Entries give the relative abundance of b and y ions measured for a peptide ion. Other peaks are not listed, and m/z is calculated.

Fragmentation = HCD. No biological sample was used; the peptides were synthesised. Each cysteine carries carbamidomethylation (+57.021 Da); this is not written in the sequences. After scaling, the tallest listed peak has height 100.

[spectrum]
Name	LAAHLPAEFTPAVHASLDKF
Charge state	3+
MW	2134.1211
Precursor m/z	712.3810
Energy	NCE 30
[166.086,17%] y1
[185.128,10%] b2
[256.166,2%] b3
[294.181,21%] y2
[393.224,61%] b4
[402.224,8%] b8^2
[409.208,24%] y3
[458.748,3%] y8^2
[475.758,7%] b9^2
[494.267,2%] y9^2
[506.309,100%] b5
[522.292,2%] y4
[526.282,15%] b10^2
[542.793,43%] y10^2
[574.809,2%] b11^2
[593.317,7%] y11^2
[603.361,2%] b6
[609.324,13%] y5
[610.327,6%] b12^2
[666.851,1%] y12^2
[674.398,7%] b7
[680.361,18%] y6
[728.391,6%] b14^2
[731.372,3%] y13^2
[763.909,4%] b15^2
[766.891,3%] y14^2
[803.441,35%] b8
[807.425,7%] b16^2
[815.417,43%] y15^2
[817.420,26%] y7
[863.967,2%] b17^2
[871.959,10%] y16^2
[916.489,7%] y8
[921.481,9%] b18^2
[940.489,2%] y17^2
[950.509,23%] b9
[985.528,3%] b19^2
[987.526,5%] y9
[1051.557,13%] b10
[1084.579,58%] y10
[1185.626,10%] y11
[1219.647,3%] b12
[1318.715,5%] b13
[1332.695,5%] y12
[1461.737,2%] y13
[1532.774,1%] y14
[1629.827,2%] y15

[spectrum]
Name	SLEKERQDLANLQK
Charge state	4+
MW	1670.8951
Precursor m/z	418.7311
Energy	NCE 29
[147.113,4%] y1
[201.123,18%] b2
[275.171,8%] y2
[329.502,16%] b8^3
[388.255,13%] y3
[436.235,11%] b7^2
[493.749,100%] b8^2
[502.298,24%] y4
[550.291,20%] b9^2
[573.336,6%] y5
[585.809,4%] b10^2
[642.831,9%] b11^2

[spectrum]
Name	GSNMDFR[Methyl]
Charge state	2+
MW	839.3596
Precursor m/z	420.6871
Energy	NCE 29
[145.061,14%] b2
[189.135,23%] y1
[259.104,6%] b3
[336.203,100%] y2
[451.230,48%] y3
[582.270,31%] y4
[696.313,28%] y5

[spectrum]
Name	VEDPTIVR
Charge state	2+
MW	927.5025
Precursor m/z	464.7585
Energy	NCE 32
[175.119,6%] y1
[229.118,18%] b2
[274.187,4%] y2
[293.190,10%] y5^2
[344.145,6%] b3
[387.271,4%] y3
[488.319,8%] y4
[585.372,100%] y5
[700.399,33%] y6
[829.441,15%] y7

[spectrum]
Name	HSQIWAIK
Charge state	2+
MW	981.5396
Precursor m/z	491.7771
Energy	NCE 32
[147.113,89%] y1
[225.098,45%] b2
[260.197,39%] y2
[326.664,25%] b5^2
[331.234,26%] y3
[353.157,22%] b3
[362.182,6%] b6^2
[466.241,54%] b4
[517.313,23%] y4
[630.397,12%] y5
[652.320,28%] b5
[723.357,100%] b6
[758.456,15%] y6
[836.441,13%] b7
[845.488,57%] y7

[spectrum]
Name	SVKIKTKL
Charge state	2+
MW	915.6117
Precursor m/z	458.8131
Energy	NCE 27
[132.102,5%] y1
[187.108,25%] b2
[260.197,9%] y2
[315.203,7%] b3
[361.245,10%] y3
[365.763,100%] y6^2
[393.266,81%] b7^2
[415.297,11%] y7^2
[428.287,15%] b4
[489.340,20%] y4
[556.382,5%] b5
[602.424,48%] y5
[657.429,5%] b6
[730.519,77%] y6
[785.524,3%] b7

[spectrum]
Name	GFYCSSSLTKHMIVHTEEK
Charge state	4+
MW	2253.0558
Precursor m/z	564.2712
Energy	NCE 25
[147.113,3%] y1
[205.097,12%] b2
[276.155,3%] y2
[368.160,4%] b3
[375.190,2%] y9^3
[547.287,2%] y14^3
[562.282,2%] y9^2
[576.298,23%] y15^3
[629.641,50%] y16^3
[643.305,2%] y5
[676.853,1%] y11^2
[683.996,100%] y17^3
[733.395,2%] y12^2
[742.373,2%] y6
[776.911,2%] y13^2
[806.387,1%] b14^2
[820.427,4%] y14^2
[855.457,3%] y7
[863.943,17%] y15^2
[943.959,2%] y16^2

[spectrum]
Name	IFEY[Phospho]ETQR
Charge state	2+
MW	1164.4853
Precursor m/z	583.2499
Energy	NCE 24
[175.119,5%] y1
[261.160,41%] b2
[303.178,3%] y2
[390.202,7%] b3
[404.225,5%] y3
[453.174,11%] y6^2
[526.708,87%] y7^2
[533.268,8%] y4
[633.232,3%] b4
[762.275,1%] b5
[776.297,33%] y5
[905.340,100%] y6
[991.381,1%] b7
[1052.408,32%] y7

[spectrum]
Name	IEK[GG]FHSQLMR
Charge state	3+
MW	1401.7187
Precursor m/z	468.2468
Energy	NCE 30
[175.119,29%] y1
[243.134,22%] b2
[306.159,13%] y2
[386.200,24%] y6^2
[419.243,16%] y3
[459.734,23%] y7^2
[485.272,5%] b3
[547.302,18%] y4
[549.291,6%] b8^2
[580.803,89%] y8^2
[634.334,77%] y5
[645.325,100%] y9^2
[771.393,58%] y6
[918.461,39%] y7

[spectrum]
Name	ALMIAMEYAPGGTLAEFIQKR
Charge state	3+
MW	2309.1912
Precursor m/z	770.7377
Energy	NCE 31
[175.119,6%] y1
[185.128,34%] b2
[303.214,3%] y2
[316.169,45%] b3
[429.253,8%] b4
[431.272,6%] y3
[500.290,6%] b5
[544.357,4%] y4
[581.833,3%] y10^2
[610.343,4%] y11^2
[631.331,1%] b6
[658.870,100%] y12^2
[691.425,9%] y5
[694.388,25%] y13^2
[775.920,10%] y14^2
[820.468,8%] y6
[840.441,8%] y15^2
[891.505,12%] y7
[905.961,9%] y16^2
[941.480,12%] y17^2
[998.022,3%] y18^2
[1004.589,6%] y8
[1105.636,3%] y9
[1162.658,3%] y10
[1219.679,6%] y11
[1316.732,49%] y12
[1387.769,5%] y13
[1550.833,2%] y14

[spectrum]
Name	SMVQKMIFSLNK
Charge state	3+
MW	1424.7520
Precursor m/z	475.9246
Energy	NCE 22
[147.113,3%] y1
[219.080,13%] b2
[261.156,2%] y2
[304.674,3%] y5^2
[318.148,2%] b3
[353.175,2%] b6^2
[374.240,2%] y3
[409.717,2%] b7^2
[446.207,2%] b4
[461.272,8%] y4
[490.784,3%] y8^2
[554.813,7%] y9^2
[574.302,3%] b5
[604.347,100%] y10^2
[608.340,19%] y5
[669.867,5%] y11^2
[705.342,9%] b6
[721.424,4%] y6
[818.426,4%] b7
[852.465,3%] y7
[980.560,3%] y8

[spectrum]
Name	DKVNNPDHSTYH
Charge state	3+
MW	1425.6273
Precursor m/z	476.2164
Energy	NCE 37
[156.077,100%] y1
[244.129,15%] b2
[319.140,11%] y2
[322.643,14%] y5^2
[343.198,11%] b3
[380.156,2%] y6^2
[420.188,12%] y3
[428.683,17%] y7^2
[457.241,2%] b4
[460.715,2%] b8^2
[485.704,7%] y8^2
[507.220,20%] y4
[542.726,5%] y9^2
[571.283,4%] b5
[592.260,3%] y10^2
[644.279,17%] y5
[668.336,4%] b6
[759.306,6%] y6
[783.363,3%] b7
[856.358,16%] y7
[970.401,2%] y8
[1084.444,2%] y9